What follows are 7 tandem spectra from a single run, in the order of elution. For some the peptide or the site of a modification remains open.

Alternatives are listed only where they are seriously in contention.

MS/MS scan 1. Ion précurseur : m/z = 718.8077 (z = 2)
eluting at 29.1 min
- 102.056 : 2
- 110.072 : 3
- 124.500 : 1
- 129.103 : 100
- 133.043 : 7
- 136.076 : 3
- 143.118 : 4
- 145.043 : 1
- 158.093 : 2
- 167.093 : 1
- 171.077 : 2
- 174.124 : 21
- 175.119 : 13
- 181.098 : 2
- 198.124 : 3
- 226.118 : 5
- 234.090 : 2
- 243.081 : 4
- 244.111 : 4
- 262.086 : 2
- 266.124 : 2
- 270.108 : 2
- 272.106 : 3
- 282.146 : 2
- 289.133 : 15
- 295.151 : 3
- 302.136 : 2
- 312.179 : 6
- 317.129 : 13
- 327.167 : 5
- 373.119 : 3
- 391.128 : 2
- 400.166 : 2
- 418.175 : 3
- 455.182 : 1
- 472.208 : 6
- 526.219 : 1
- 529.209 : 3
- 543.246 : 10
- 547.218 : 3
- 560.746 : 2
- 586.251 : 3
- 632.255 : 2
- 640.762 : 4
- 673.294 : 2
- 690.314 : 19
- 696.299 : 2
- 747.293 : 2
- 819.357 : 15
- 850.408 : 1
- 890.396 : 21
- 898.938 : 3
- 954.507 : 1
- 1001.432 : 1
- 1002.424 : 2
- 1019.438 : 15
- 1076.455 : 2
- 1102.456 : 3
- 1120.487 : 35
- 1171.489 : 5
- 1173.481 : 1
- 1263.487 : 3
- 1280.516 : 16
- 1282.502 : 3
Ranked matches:
#1 [Carbamidomethyl]-VC[Carbamidomethyl]TEAEFAC[Carbamidomethyl]HR (probable)
Elemental formula: C58H89N19O20S2 | Calculated mass: 1435.5973 Da | Bond coverage: 10 of 10
Identified fragments: 102.056 imm(E), 110.072 imm(H), 129.103 a1, 133.043 imm(C(cam)), 158.093 y1-NH3, 175.119 y1, 234.090 internal C[Carbamidomethyl]T-CO, 262.086 internal C[Carbamidomethyl]T, 289.133 a2, 295.151 y2-NH3, 302.136 internal TEA, 312.179 y2, 317.129 b2, 373.119 internal C[Carbamidomethyl]TE-H2O, 391.128 internal C[Carbamidomethyl]TE, 400.166 b3-H2O, 418.175 b3, 455.182 y3-NH3, 472.208 y3, 526.219 y4-NH3, 529.209 b4-H2O, 543.246 y4, 547.218 b4, 560.746 y9++, 632.255 y10-NH3++, 640.762 y10++, 673.294 y5-NH3, 690.314 y5, 747.293 b6, 819.357 y6, 890.396 y7, 1001.432 y8-H2O, 1019.438 y8, 1120.487 y9, 1263.487 y10-NH3, 1280.516 y10

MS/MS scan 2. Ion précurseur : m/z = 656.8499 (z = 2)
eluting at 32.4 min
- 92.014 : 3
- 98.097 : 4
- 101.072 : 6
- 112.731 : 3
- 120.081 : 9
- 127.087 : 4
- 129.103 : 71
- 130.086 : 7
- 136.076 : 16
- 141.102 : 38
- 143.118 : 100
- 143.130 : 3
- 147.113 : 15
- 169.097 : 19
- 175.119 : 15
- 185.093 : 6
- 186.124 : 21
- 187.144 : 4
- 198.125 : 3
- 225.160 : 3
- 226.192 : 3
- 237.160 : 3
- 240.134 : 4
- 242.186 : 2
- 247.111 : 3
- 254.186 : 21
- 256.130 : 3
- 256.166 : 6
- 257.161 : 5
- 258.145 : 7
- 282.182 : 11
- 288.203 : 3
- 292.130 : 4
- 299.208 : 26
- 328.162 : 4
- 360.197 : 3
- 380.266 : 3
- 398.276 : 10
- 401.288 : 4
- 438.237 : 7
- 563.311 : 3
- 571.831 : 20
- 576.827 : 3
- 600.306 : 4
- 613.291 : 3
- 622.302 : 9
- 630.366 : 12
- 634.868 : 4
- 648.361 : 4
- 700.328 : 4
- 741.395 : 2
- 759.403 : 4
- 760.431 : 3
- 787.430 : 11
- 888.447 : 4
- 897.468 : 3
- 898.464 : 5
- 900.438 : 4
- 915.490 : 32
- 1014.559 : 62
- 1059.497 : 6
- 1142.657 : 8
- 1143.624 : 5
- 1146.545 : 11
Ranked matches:
#1 LK[Carbamidomethyl]NSLFDYQK (possible)
#2 [Carbamidomethyl]-LKNSLFDYQK (unlikely)
Identified fragments, assuming the first: 101.072 imm(Q), 120.081 imm(F), 129.103 y1-H2O, 130.086 y1-NH3, 136.076 imm(Y), 147.113 y1, 257.161 y2-H2O, 258.145 y2-NH3, 282.182 b2-NH3, 299.208 b2, 438.237 y3, 600.306 y9++, 700.328 y5, 760.431 b6, 900.438 y7

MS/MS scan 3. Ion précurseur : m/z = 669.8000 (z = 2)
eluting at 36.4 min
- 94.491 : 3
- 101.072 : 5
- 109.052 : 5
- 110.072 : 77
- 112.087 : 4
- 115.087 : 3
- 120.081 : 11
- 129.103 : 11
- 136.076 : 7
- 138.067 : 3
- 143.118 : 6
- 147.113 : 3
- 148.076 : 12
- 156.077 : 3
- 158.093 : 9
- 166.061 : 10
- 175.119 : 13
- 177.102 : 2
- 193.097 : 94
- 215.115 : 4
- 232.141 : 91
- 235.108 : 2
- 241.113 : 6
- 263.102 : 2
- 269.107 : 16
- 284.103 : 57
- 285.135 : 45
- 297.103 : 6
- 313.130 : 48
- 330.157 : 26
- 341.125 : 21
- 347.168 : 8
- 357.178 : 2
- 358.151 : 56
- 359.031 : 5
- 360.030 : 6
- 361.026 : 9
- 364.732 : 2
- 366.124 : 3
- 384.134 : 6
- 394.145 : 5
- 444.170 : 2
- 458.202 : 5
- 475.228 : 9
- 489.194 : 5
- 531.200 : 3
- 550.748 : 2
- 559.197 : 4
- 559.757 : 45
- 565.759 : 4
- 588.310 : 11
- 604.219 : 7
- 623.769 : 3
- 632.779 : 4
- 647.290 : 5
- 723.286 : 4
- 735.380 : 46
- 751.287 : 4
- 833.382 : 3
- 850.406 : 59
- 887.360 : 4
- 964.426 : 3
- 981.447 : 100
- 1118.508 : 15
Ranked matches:
#1 [Carbamidomethyl]-YHMDFLQDGR (probable)
Elemental formula: C58H83N17O18S | Calculated mass: 1337.5823 Da | Bond coverage: 9 of 9
Identified fragments: 101.072 imm(Q), 110.072 imm(H), 112.087 imm(R-NH3), 120.081 imm(F), 136.076 imm(Y), 158.093 y1-NH3, 175.119 y1, 193.097 a1, 215.115 y2-NH3, 232.141 y2, 235.108 internal DF-CO, 241.113 internal HM-CO, 263.102 internal DF, 269.107 internal HM, 330.157 a2, 347.168 y3, 357.178 internal LQD, 358.151 b2, 384.134 internal HMD, 394.145 internal MDF, 458.202 y4-NH3, 475.228 y4, 489.194 b3, 531.200 internal HMDF, 550.748 y9-H2O++, 559.757 y9++, 588.310 y5, 604.219 b4, 735.380 y6, 751.287 b5, 833.382 y7-NH3, 850.406 y7, 964.426 y8-NH3, 981.447 y8, 1118.508 y9

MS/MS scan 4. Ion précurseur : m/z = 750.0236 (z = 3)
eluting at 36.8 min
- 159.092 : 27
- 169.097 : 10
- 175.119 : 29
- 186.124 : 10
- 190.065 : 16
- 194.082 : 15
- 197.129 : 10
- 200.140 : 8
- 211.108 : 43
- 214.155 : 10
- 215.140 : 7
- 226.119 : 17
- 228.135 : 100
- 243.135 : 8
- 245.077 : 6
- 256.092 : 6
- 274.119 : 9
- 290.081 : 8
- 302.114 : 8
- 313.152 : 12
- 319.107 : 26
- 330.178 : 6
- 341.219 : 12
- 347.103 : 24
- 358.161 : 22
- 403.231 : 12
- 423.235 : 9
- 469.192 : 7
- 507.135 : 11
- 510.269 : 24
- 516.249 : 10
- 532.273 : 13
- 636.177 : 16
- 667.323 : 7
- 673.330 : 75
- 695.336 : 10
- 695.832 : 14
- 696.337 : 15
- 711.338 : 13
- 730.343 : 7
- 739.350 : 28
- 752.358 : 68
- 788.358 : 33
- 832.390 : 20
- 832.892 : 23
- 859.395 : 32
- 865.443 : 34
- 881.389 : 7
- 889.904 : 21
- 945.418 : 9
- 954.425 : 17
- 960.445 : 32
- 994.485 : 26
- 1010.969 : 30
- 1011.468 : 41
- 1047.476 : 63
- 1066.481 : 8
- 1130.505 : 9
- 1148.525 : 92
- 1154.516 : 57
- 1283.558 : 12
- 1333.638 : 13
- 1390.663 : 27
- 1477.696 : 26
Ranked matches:
#1 VQLEDWSGK[Carbamidomethyl]TSTADYSTFR (probable)
Elemental formula: C98H146N26O35 | Calculated mass: 2247.0444 Da | Bond coverage: 16 of 18
Identified fragments: 159.092 imm(W), 175.119 y1, 200.140 a2, 211.108 b2-NH3, 215.140 internal LE-CO, 228.135 b2, 243.135 internal LE, 245.077 internal ED, 274.119 internal WS, 302.114 internal DW, 330.178 internal SGK[Carbamidomethyl], 341.219 b3, 358.161 internal LED, 423.235 y3, 510.269 y4, 667.323 y11++, 673.330 y5, 695.336 b12++, 695.832 y12++, 696.337 y12++ 13C, 730.343 y13-H2O++, 739.350 y13++, 788.358 y6, 832.390 y14++, 832.892 y14++ 13C, 859.395 y7, 881.389 y15-NH3++, 889.904 y15++, 945.418 y16-H2O++, 954.425 y16++, 960.445 y8, 1010.969 y17++, 1011.468 y17++ 13C, 1047.476 y9, 1066.481 y18-NH3++, 1130.505 y10-H2O, 1148.525 y10, 1333.638 y11, 1390.663 y12, 1477.696 y13

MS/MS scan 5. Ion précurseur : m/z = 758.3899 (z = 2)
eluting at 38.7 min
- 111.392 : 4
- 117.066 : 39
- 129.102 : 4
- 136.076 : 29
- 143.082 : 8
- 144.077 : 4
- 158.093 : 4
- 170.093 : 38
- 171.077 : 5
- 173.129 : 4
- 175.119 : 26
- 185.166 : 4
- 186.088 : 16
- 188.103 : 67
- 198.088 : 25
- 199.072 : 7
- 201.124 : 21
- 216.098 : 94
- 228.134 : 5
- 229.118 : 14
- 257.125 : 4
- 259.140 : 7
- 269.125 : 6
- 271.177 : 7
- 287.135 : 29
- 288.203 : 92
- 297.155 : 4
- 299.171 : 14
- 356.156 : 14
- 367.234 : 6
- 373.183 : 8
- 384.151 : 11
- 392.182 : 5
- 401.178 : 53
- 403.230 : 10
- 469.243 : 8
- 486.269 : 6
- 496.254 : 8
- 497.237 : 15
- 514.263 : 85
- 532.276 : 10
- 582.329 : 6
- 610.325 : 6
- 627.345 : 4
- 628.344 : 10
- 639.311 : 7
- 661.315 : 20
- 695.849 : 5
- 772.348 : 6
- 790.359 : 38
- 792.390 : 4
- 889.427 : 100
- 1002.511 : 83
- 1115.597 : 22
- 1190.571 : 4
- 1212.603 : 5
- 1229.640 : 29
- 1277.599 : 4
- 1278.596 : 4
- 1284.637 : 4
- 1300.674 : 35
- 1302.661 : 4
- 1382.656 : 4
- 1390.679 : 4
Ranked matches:
#1 [Carbamidomethyl]-SAANLIVEEEDLR (possible)
Identified fragments: 117.066 a1, 143.082 internal AA, 158.093 y1-NH3, 175.119 y1, 186.088 internal AN, 188.103 a2, 198.088 b2-H2O, 201.124 internal VE-CO, 216.098 b2, 228.134 internal NL, 229.118 internal VE, 257.125 internal AAN, 259.140 a3, 269.125 b3-H2O, 271.177 y2-NH3, 287.135 b3, 288.203 y2, 299.171 internal ANL, 373.183 a4, 384.151 b4-NH3, 401.178 b4, 403.230 y3, 486.269 a5, 496.254 b5-H2O, 497.237 b5-NH3, 514.263 b5, 532.276 y4, 610.325 b6-NH3, 627.345 b6, 661.315 y5, 772.348 y6-H2O, 790.359 y6, 889.427 y7, 1002.511 y8, 1115.597 y9, 1212.603 y10-NH3, 1229.640 y10, 1300.674 y11

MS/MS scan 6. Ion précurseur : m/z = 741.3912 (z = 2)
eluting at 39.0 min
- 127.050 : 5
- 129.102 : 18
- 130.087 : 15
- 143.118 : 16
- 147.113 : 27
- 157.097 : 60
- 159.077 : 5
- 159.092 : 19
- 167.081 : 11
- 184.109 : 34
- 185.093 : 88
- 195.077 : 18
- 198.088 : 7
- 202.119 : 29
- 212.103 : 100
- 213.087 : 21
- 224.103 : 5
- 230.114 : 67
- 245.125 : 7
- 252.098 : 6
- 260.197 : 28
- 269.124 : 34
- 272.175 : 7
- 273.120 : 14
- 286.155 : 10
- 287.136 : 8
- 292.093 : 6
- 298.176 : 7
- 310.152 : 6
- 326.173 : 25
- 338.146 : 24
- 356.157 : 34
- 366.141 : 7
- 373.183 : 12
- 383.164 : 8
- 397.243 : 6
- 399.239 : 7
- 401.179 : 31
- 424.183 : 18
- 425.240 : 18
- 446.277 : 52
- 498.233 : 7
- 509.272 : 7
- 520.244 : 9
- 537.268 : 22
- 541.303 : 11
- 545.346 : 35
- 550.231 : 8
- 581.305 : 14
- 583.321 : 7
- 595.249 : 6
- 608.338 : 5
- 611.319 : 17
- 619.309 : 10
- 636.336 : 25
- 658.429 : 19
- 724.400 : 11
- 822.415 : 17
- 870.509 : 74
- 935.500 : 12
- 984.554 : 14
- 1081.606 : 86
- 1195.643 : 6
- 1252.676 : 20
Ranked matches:
#1 [Carbamidomethyl]-ATGNPNPDIVWLK (likely)
Identified fragments: 129.102 y1-H2O, 130.087 y1-NH3, 147.113 y1, 159.077 internal TG, 159.092 imm(W), 185.093 internal PD-CO, 202.119 a2, 212.103 b2-H2O, 213.087 internal PD, 230.114 b2, 260.197 y2, 269.124 b3-H2O, 273.120 internal TGN, 286.155 internal VW, 287.136 b3, 326.173 internal PDI, 373.183 a4, 383.164 b4-H2O, 399.239 internal IVW, 401.179 b4, 424.183 internal PNPD, 425.240 internal PDIV, 446.277 y3, 498.233 b5, 537.268 internal PNPDI, 541.303 y9++, 545.346 y4, 595.249 b6-NH3, 611.319 internal PDIVW, 636.336 internal PNPDIV, 658.429 y5, 724.400 internal PDIVWL, 870.509 y7, 984.554 y8, 1081.606 y9, 1195.643 y10, 1252.676 y11

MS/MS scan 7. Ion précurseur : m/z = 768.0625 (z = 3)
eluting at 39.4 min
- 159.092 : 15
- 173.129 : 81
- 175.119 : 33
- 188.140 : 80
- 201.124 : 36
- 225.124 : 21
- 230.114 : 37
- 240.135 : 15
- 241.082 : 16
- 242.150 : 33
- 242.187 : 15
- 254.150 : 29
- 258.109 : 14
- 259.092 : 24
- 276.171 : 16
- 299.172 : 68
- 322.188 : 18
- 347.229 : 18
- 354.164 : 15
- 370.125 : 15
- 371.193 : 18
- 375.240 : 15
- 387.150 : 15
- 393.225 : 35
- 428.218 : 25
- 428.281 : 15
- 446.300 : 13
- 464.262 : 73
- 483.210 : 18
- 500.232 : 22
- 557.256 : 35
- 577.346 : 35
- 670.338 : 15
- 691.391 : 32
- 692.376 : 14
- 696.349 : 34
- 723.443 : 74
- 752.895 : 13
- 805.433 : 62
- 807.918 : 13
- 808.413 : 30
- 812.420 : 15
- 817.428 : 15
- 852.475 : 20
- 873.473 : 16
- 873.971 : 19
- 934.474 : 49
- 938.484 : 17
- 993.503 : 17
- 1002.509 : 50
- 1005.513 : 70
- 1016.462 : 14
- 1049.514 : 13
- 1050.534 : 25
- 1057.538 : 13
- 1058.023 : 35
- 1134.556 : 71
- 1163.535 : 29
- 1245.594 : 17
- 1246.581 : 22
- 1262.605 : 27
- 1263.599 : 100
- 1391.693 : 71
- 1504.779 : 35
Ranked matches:
#1 [Carbamidomethyl]-LQEEIQLKEEAENNLAAFR (likely)
Identified fragments: 175.119 y1, 230.114 internal QE-CO, 241.082 internal EE-H2O, 242.150 internal IQ, 242.187 internal LK, 258.109 internal QE, 259.092 internal EE, 299.172 b2, 322.188 y2, 371.193 internal EIQ, 387.150 internal QEE, 393.225 y3, 428.218 b3, 464.262 y4, 557.256 b4, 577.346 y5, 670.338 b5, 691.391 y6, 696.349 y12++, 752.895 y13++, 805.433 y7, 807.918 y14-H2O++, 808.413 y14-NH3++, 934.474 y8, 993.503 y17-H2O++, 1002.509 y17++, 1005.513 y9, 1057.538 y18-H2O++, 1058.023 y18-NH3++, 1134.556 y10, 1245.594 y11-H2O, 1246.581 y11-NH3, 1263.599 y11, 1391.693 y12, 1504.779 y13

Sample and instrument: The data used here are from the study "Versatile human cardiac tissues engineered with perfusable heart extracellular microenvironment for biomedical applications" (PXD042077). Organism(s): Sus scrofa domesticus. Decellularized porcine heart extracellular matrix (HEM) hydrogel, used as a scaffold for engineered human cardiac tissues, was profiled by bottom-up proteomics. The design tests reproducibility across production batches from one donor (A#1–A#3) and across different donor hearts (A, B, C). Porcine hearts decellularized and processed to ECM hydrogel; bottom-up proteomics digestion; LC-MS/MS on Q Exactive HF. Conditions of this sample: material: decellularized heart extracellular matrix hydrogel. Digested with trypsin. Acquired on Q Exactive HF with HCD.